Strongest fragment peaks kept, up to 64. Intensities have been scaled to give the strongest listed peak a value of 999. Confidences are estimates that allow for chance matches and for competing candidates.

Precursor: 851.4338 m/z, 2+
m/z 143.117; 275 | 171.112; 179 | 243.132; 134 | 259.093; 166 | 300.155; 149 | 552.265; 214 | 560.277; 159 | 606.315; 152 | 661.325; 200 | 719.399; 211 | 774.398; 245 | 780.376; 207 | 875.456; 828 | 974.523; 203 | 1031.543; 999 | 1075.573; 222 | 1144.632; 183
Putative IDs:
1. GLEEELGVTLTQEQR: firm, 99%
Modified residues: none | Molecular formula: C71H120N20O28 | Explained intensity: 79% | Backbone bonds with an ion: 9 of 14 | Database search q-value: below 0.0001 | Observed mass: 1700.853 Da
Fragment assignments:
- y4, 560.277
- y5 +T, 661.325
- y6 +L, 774.398
- y7 +T, 875.456
- y8 +V, 974.523
- y9 +G, 1031.543
- y10 +L, 1144.632
- b2 +GL, 171.112
- b3 +E, 300.155
- a2, 143.117
- int(LE), 243.132
- int(EE), 259.093

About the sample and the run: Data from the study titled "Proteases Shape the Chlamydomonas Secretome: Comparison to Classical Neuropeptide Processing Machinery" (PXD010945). Origin (species): Chlamydomonas reinhardtii. Cleavage enzyme: trypsin. The instrument used was Orbitrap Fusion.